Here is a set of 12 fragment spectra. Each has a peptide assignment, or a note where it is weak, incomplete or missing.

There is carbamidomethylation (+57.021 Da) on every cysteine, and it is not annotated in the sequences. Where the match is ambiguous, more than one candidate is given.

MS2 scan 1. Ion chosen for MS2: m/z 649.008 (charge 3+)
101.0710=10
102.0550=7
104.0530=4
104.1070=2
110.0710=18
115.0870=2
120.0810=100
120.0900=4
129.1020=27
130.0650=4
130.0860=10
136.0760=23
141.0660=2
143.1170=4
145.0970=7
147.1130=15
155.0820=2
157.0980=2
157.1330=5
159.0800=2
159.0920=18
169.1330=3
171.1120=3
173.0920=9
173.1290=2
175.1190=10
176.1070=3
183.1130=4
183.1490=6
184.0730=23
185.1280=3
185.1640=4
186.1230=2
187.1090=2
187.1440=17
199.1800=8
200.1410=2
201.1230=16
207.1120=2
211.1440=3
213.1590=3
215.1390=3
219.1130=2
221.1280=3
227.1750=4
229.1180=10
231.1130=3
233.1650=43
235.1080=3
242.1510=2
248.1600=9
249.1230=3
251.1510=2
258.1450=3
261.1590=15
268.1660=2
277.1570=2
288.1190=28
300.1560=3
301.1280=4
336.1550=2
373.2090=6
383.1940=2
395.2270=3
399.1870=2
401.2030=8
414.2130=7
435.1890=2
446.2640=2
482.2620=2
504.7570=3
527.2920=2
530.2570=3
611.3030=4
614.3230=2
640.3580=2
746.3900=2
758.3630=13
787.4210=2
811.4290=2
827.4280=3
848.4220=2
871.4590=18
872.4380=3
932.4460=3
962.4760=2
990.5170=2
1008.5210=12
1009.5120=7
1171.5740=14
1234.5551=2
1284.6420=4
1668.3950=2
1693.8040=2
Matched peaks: no assignments
Ranking: unassigned

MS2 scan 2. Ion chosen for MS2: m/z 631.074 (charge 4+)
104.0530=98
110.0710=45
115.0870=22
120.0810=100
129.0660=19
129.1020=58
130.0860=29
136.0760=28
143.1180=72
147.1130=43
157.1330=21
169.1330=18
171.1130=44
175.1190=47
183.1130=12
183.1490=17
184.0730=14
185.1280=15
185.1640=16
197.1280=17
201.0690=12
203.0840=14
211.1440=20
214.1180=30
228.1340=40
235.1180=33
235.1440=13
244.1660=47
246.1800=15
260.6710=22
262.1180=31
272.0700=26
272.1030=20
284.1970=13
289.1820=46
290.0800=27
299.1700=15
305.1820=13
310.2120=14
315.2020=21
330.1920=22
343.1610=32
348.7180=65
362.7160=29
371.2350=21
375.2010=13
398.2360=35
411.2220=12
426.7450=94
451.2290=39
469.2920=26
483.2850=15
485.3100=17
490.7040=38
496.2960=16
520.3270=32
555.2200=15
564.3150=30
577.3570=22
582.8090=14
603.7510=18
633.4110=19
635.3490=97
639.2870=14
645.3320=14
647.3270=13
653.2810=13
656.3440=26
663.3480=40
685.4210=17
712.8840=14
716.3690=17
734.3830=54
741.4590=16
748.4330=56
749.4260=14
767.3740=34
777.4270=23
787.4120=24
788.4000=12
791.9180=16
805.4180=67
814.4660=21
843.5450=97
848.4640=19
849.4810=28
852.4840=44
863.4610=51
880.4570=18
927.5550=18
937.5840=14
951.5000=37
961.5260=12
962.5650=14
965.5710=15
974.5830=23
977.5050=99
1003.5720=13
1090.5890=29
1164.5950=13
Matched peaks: 104.0530 is imm M; 110.0710 is imm H; 120.0810 is imm F; 129.1020 is y1-H2O; 130.0860 is y1-NH3; 147.1130 is y1; 235.1180 is b2; 284.1970 is int(VAL); 305.1820 is y3; 310.2120 is int(PLV); 330.1920 is b3-H2O; 375.2010 is int(IFN); 398.2360 is int(NVAL); 582.8090 is y11²⁺; 635.3490 is a6; 645.3320 is b6-H2O; 656.3440 is y12²⁺; 663.3480 is b6; 712.8840 is y13²⁺; 716.3690 is b7-H2O; 734.3830 is b7; 767.3740 is y7; 777.4270 is a8; 787.4120 is b8-H2O; 791.9180 is y15²⁺; 805.4180 is b8; 880.4570 is y8; 951.5000 is y9; 1164.5950 is y11
Ranking: {"HPLVSEAAMSAIFNVALHSTHASK at M+3": 0.99}
Modified residues: none
Formula: C111H176N32O33S
Protein's organism: Neurospora crassa
Residues whose order the peaks leave open: H1-P2, L3-E6, S10-A11, N14-V15, H18-H21, A22-S23

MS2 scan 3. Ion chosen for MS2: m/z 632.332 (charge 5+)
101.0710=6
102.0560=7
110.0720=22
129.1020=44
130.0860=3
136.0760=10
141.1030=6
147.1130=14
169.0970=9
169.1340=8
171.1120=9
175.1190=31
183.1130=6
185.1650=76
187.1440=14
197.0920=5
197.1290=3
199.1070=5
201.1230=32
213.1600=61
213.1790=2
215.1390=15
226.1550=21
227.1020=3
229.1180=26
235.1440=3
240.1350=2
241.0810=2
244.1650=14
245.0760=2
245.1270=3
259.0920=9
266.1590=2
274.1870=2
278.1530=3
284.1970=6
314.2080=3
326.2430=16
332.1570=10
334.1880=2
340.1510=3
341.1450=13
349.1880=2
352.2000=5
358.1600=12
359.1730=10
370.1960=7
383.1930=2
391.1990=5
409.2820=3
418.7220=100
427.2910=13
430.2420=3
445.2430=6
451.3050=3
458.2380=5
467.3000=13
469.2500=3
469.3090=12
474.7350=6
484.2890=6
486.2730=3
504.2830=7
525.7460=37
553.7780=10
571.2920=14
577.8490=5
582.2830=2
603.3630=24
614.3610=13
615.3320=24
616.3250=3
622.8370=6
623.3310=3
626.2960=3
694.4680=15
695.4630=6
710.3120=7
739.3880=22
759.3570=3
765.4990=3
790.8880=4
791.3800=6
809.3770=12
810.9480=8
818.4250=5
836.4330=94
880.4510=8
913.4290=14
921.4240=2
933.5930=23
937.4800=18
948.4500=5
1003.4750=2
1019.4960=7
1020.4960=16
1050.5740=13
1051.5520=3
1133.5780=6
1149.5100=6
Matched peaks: 102.0560 is imm E; 110.0720 is imm H; 129.1020 is y1-H2O; 130.0860 is y1-NH3; 147.1130 is y1; 185.1650 is a2; 213.1600 is b2; 226.1550 is y2-H2O; 240.1350 is int(PAA); 244.1650 is y2; 340.1510 is int(VEE-H2O); 358.1600 is int(VEE); 451.3050 is y4-H2O; 467.3000 is y9²⁺; 469.3090 is y4; 694.4680 is y6; 765.4990 is y7; 810.9480 is y16²⁺; 933.5930 is y9
Ranking: {"VLVEEVEDEDLHKPVSSSETPAAPKPKPK at M+2": 0.90}
Modified residues: none
Formula: C139H227N35O48
Protein's organism: Neurospora crassa
Residues whose order the peaks leave open: V1-L2, V3-K13, P14-T20, P21-A22, P24-K25, P26-K27

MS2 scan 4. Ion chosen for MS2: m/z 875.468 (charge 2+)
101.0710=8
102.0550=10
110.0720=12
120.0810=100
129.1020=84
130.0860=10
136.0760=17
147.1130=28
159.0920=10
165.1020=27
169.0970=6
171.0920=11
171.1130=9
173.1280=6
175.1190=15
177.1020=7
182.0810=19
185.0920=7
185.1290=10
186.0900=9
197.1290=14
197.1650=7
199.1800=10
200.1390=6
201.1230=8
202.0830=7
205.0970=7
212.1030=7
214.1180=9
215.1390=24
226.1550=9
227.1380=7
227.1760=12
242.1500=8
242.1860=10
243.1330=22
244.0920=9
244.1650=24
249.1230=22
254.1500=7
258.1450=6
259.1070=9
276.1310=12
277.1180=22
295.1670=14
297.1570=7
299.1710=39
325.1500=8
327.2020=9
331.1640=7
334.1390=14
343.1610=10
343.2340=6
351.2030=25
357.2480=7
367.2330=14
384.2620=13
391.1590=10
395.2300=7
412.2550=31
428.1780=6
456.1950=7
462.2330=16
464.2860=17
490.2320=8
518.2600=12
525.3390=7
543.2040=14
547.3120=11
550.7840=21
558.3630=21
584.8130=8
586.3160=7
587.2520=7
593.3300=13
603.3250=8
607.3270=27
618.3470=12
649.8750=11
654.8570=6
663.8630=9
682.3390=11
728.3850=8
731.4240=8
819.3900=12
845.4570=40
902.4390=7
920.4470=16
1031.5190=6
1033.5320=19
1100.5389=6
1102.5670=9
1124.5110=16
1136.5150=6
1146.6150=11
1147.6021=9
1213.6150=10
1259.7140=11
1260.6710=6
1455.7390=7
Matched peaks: 102.0550 is imm E; 110.0720 is imm H; 120.0810 is imm F; 129.1020 is y1-H2O; 130.0860 is y1-NH3; 147.1130 is y1; 214.1180 is int(GGV); 244.0920 is int(EGG); 249.1230 is a2; 259.1070 is b2-H2O; 277.1180 is b2; 327.2020 is int(GGVI); 334.1390 is b3; 343.1610 is int(EGGV); 391.1590 is b4; 395.2300 is y3; 462.2330 is a5; 490.2320 is b5; 682.3390 is y6; 728.3850 is y14-NH3²⁺; 819.3900 is y7; 902.4390 is y8-H2O; 920.4470 is y8; 1033.5320 is y9; 1146.6150 is y10; 1259.7140 is y11
Ranking: {"FEGGVIIITHSAEFTK at M+1": 0.99}
Modified residues: none
Formula: C81H125N19O24
Protein's organism: Neurospora crassa
Residues whose order the peaks leave open: F1-E2, S11-E13, F14-T15

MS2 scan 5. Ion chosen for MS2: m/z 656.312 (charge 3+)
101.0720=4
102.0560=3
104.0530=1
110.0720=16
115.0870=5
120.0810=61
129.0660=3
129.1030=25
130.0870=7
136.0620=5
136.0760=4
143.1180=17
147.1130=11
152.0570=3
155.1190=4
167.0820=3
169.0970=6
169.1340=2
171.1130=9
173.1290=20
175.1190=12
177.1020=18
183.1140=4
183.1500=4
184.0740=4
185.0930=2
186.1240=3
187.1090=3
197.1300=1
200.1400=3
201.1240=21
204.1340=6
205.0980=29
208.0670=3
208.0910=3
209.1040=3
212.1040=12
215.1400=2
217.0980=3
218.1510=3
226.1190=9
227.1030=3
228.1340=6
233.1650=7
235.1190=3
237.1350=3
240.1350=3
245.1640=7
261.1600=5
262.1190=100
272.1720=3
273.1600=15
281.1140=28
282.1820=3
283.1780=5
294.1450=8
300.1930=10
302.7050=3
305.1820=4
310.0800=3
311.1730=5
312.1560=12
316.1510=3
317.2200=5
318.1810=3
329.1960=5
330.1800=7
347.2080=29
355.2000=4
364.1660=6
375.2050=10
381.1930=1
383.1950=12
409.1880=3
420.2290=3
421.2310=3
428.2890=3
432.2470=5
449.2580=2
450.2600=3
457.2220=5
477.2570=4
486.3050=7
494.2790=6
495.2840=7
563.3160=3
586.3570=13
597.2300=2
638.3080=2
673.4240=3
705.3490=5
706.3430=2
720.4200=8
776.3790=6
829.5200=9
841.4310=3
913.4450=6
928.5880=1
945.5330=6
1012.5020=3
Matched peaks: no assignments
Ranking: no peptide assigned

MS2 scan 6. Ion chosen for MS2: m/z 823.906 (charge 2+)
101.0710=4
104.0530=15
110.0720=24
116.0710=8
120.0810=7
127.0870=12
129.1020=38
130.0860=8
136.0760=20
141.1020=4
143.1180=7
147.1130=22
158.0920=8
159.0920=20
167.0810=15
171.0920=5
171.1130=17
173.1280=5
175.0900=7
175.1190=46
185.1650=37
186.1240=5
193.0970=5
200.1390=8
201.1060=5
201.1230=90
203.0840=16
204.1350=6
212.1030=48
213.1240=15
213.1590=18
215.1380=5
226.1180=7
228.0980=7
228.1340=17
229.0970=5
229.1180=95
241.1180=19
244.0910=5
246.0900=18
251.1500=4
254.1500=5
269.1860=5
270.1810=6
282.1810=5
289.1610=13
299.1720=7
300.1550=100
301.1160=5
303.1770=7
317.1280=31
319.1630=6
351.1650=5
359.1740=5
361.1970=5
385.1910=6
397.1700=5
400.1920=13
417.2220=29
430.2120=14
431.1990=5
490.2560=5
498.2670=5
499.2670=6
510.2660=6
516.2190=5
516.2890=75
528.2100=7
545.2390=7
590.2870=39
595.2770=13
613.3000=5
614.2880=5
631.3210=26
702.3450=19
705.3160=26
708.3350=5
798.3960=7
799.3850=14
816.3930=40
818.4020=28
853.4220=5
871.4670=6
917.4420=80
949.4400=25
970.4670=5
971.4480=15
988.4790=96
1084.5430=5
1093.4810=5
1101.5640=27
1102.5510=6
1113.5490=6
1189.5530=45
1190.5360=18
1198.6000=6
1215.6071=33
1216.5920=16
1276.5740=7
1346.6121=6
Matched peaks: 101.0710 is imm Q; 104.0530 is imm M; 158.0920 is y1-NH3; 175.0900 is int(AM-CO); 175.1190 is y1; 200.1390 is int(NL-CO); 201.1230 is a2; 203.0840 is int(AM); 228.1340 is int(NL); 229.1180 is b2; 246.0900 is int(MN); 299.1720 is int(NLA); 300.1550 is b3; 301.1160 is int(NAD); 303.1770 is y2; 317.1280 is int(AMN); 359.1740 is int(MNL); 400.1920 is y3-NH3; 417.2220 is y3; 430.2120 is int(IAMN); 431.1990 is b4; 499.2670 is y4-NH3; 516.2890 is y4; 528.2100 is b5-NH3; 545.2390 is b5; 613.3000 is y5-H2O; 614.2880 is y5-NH3; 631.3210 is y5; 816.3930 is y7; 917.4420 is y8; 970.4670 is y9-H2O; 971.4480 is y9-NH3; 988.4790 is y9; 1084.5430 is y10-NH3; 1101.5640 is y10; 1215.6071 is y11
Ranking: {"DIAMNLATNADVNQR at M+1": 0.99}
Modified residues: none
Formula: C66H112N22O25S
Protein's organism: Neurospora crassa
Residues whose order the peaks leave open: D1-I2, N9-A10

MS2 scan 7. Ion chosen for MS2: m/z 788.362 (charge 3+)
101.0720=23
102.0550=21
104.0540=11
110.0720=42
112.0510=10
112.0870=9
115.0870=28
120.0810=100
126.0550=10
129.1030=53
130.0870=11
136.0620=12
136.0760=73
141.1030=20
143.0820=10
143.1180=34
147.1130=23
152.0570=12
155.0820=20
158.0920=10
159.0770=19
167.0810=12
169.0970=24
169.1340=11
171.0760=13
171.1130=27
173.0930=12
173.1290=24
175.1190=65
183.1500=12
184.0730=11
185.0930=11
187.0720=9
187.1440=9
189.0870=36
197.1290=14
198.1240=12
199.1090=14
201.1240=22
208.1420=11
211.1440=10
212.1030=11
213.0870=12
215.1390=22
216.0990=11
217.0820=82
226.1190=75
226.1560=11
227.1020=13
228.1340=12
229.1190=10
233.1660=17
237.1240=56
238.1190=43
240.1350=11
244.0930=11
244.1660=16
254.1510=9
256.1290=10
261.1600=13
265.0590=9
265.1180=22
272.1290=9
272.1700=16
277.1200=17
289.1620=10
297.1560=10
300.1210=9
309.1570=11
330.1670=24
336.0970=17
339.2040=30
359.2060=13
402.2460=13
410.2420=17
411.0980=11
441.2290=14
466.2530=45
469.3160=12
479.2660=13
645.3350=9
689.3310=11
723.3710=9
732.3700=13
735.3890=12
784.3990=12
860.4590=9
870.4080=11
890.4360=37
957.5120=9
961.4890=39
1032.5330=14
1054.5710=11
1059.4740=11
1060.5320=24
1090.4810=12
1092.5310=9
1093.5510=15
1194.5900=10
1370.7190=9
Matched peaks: 102.0550 is imm E; 112.0870 is imm R-NH3; 120.0810 is imm F; 136.0760 is imm Y; 158.0920 is y1-NH3; 167.0810 is b2-H3PO4; 175.1190 is y1; 228.1340 is int(GIG); 238.1190 is b3-H3PO4; 265.0590 is b2; 289.1620 is y2; 336.0970 is b3; 402.2460 is y3; 645.3350 is y5; 732.3700 is y6; 870.4080 is b9-H3PO4; 890.4360 is y8; 1060.5320 is y10; 1090.4810 is b11-H3PO4
Ranking: {"S[Phospho]PAFGELDAYGIGLTGSNELNR at M+2": 0.95}
Modified residues: phosphorylation on S1
Formula: C99H154N27O38P
Protein's organism: Neurospora crassa
Residues whose order the peaks leave open: S1-P2, F4-I12, G13-L14, T15-G16, N18-E19

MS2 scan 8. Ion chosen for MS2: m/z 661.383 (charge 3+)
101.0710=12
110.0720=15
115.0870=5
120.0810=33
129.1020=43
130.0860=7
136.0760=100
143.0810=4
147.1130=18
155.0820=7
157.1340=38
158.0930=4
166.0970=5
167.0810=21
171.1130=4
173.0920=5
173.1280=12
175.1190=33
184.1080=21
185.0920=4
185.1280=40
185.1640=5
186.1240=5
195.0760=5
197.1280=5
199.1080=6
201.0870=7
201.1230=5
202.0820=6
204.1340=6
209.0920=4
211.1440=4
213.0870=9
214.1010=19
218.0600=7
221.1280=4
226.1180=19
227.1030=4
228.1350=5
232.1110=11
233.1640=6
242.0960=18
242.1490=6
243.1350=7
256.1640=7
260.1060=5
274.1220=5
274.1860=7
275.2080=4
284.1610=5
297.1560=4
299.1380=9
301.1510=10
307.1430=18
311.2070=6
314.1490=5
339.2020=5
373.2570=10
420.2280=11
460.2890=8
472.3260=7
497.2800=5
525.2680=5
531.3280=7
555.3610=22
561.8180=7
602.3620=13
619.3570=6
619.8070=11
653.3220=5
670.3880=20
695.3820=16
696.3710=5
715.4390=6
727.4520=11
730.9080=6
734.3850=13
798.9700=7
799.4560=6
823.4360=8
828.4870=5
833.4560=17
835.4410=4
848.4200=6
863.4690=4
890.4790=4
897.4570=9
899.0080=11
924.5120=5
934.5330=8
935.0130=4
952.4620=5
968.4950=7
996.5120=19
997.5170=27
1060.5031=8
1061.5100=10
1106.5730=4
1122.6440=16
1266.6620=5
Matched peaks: 101.0710 is imm Q; 129.1020 is y1-H2O; 130.0860 is y1-NH3; 147.1130 is y1; 157.1340 is a2; 185.1280 is b2; 256.1640 is b3; 275.2080 is y2; 460.2890 is y4; 531.3280 is y5; 602.3620 is y6; 619.3570 is y12-NH3²⁺; 715.4390 is y7; 798.9700 is y15²⁺; 823.4360 is b8-NH3; 863.4690 is y16²⁺; 890.4790 is y17-NH3²⁺; 899.0080 is y17²⁺; 934.5330 is y18²⁺; 1266.6620 is b12
Ranking: {"LAAEADRLQLGQLAAANKK at M+1": 0.98}
Modified residues: none
Formula: C85H149N27O27
Protein's organism: Neurospora crassa
Residues whose order the peaks leave open: A5-Q12, A16-N17

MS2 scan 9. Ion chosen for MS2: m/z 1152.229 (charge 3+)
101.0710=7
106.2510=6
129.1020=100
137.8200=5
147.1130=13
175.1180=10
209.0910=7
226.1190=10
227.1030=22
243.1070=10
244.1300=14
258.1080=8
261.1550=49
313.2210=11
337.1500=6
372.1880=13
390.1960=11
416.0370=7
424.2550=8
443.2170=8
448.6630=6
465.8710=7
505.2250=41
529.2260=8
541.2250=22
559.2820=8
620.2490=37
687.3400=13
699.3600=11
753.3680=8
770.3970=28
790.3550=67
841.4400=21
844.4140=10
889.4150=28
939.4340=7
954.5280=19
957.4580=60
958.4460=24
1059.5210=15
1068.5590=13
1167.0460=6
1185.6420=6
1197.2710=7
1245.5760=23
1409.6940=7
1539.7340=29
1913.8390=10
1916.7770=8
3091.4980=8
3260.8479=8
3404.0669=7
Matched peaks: 101.0710 is imm Q; 129.1020 is y1-H2O; 147.1130 is y1; 209.0910 is int(PE-H2O); 227.1030 is int(PE); 243.1070 is int(NQ); 244.1300 is y2-NH3; 258.1080 is int(EQ); 261.1550 is y2; 313.2210 is b3; 372.1880 is y3-H2O; 390.1960 is y3; 424.2550 is b4-H2O; 505.2250 is y4; 541.2250 is int(PEAQD); 620.2490 is y5; 687.3400 is y13²⁺; 699.3600 is b6; 753.3680 is b7-NH3; 770.3970 is b7; 790.3550 is y7; 841.4400 is b8; 844.4140 is y16²⁺; 889.4150 is y8; 954.5280 is b9; 957.4580 is y18²⁺; 1059.5210 is y10; 1068.5590 is b10; 1245.5760 is y12; 1539.7340 is b14
Ranking: {"KLAEEQAALNQEVDPEAQDKGEGLVGIDDENK at M+2": 0.99}
Modified residues: none
Formula: C144H234N40O58
Protein's organism: Neurospora crassa
Residues whose order the peaks leave open: K1-A3, E4-Q6, Q11-D14, P15-E16, A17-D19, G21-E22, G23-L24, G26-I27

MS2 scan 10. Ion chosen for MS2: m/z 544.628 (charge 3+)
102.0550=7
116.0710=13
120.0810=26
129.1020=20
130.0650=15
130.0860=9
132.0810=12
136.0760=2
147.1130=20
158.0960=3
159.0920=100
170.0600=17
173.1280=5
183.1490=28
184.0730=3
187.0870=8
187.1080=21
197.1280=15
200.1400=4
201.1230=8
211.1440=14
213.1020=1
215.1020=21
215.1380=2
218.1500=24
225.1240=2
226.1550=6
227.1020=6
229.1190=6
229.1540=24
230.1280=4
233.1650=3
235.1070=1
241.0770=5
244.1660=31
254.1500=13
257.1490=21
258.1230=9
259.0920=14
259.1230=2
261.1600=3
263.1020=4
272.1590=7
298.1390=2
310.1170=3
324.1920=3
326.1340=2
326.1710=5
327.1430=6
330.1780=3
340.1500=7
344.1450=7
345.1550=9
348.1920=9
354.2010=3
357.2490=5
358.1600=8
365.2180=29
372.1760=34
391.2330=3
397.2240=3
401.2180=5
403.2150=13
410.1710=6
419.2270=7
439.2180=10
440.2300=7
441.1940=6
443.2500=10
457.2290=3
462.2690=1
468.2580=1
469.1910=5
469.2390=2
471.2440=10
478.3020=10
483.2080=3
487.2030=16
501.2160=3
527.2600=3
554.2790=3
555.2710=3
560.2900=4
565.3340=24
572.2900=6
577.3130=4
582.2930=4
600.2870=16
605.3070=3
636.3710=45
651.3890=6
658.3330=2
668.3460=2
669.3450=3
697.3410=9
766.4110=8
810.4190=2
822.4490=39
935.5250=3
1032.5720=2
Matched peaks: 102.0550 is imm E; 120.0810 is imm F; 129.1020 is y1-H2O; 130.0860 is y1-NH3; 147.1130 is y1; 159.0920 is imm W; 183.1490 is int(PI-CO); 187.1080 is int(DV-CO); 200.1400 is y2-H2O; 201.1230 is y2-NH3; 211.1440 is int(PI); 215.1020 is int(DV); 218.1500 is y2; 227.1020 is int(EP); 229.1190 is int(VE); 229.1540 is a2; 230.1280 is int(WA-CO); 233.1650 is int(LF-CO); 254.1500 is int(ASL-H2O); 257.1490 is b2; 258.1230 is int(WA); 259.0920 is int(E[Methyl]D); 261.1600 is int(LF); 272.1590 is int(ASL); 326.1340 is int(DVE-H2O); 326.1710 is int(VEP); 327.1430 is int(WAS-H2O); 340.1500 is int(E[Methyl]DV-H2O); 344.1450 is int(DVE); 345.1550 is int(WAS); 348.1920 is y3-NH3; 358.1600 is int(E[Methyl]DV); 365.2180 is y3; 372.1760 is b3; 397.2240 is int(PIW); 403.2150 is y7-NH3²⁺; 419.2270 is int(ASLF); 441.1940 is int(DVEP); 443.2500 is a4; 468.2580 is int(PIWA); 471.2440 is b4; 478.3020 is y4; 487.2030 is int(E[Methyl]DVE); 565.3340 is y5; 572.2900 is a5; 600.2870 is b5; 636.3710 is y6; 669.3450 is a6; 697.3410 is b6; 810.4190 is b7; 822.4490 is y7
Ranking: {"IE[Methyl]DVEPIWASLFAK": 0.65, "IEDVE[Methyl]PIWASLFAK": 0.20}
The fragments leave the site open.
Protein's organism: Neurospora crassa

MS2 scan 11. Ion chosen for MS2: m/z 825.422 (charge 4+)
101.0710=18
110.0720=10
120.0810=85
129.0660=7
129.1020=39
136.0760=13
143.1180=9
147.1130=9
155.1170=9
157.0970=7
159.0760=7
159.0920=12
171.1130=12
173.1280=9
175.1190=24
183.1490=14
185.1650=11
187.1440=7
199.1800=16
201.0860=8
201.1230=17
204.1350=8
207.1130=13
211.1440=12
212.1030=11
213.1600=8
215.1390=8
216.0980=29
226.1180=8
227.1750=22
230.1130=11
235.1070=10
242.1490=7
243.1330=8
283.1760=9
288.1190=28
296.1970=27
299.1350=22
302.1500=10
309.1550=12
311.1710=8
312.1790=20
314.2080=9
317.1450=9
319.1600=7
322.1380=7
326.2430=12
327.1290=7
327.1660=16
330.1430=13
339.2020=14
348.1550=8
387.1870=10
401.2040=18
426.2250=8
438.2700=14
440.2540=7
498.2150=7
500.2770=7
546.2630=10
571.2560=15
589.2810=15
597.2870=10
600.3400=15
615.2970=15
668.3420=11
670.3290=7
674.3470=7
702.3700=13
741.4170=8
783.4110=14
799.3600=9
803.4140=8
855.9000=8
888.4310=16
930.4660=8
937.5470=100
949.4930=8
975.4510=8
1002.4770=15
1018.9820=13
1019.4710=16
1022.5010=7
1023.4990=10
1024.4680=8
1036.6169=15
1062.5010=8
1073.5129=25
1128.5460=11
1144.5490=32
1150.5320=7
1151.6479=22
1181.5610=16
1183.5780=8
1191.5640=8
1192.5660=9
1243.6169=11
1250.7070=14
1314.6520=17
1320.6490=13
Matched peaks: 101.0710 is imm Q; 110.0720 is imm H; 136.0760 is imm Y; 173.1280 is a2; 175.1190 is y1; 201.1230 is b2; 216.0980 is int(SGA); 242.1490 is int(AVA); 288.1190 is int(TN[Deamidated]A); 296.1970 is b3-H2O; 312.1790 is y2; 314.2080 is b3; 339.2020 is int(QPL); 401.2040 is int(LTN[Deamidated]A); 426.2250 is y3; 589.2810 is y4; 702.3700 is y5; 888.4310 is y7; 1002.4770 is y8; 1073.5129 is y9; 1128.5460 is y21²⁺; 1144.5490 is y10; 1183.5780 is y22-H2O²⁺; 1192.5660 is y22²⁺; 1243.6169 is y11; 1314.6520 is y12
Ranking: {"LSIVGVESGAQPLTN[Deamidated]ADESIAVAANGEIYNHR at M+2": 0.50, "LSIVGVESGAQPLTNADESIAVAANGEIYNHR at M+3": 0.35}
Deamidation and a 13C precursor both add about 1 Da.
Protein's organism: Neurospora crassa

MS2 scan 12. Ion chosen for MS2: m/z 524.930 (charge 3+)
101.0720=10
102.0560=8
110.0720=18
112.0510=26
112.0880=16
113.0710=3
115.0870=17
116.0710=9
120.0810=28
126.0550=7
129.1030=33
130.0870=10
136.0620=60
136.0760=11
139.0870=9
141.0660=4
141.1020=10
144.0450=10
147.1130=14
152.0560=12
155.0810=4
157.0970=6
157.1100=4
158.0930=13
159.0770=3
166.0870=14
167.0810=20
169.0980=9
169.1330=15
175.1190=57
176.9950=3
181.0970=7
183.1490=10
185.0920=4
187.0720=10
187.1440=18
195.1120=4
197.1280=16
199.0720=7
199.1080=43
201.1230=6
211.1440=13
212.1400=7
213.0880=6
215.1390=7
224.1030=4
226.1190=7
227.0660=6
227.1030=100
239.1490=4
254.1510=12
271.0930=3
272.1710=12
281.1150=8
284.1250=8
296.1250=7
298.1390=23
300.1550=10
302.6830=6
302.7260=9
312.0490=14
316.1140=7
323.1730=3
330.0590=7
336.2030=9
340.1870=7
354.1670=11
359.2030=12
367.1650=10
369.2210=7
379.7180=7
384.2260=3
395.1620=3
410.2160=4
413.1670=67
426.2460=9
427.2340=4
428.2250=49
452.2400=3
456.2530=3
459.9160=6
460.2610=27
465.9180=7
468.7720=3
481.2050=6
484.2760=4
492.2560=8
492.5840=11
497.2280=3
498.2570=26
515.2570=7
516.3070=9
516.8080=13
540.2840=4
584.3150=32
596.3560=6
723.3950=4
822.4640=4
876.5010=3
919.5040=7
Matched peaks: no assignments
Ranking: unassigned

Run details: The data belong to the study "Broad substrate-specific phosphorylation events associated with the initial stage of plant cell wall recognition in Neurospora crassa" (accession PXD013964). Sample: Neurospora crassa. Enzyme used for proteolysis: trypsin. The spectra were recorded on Q Exactive.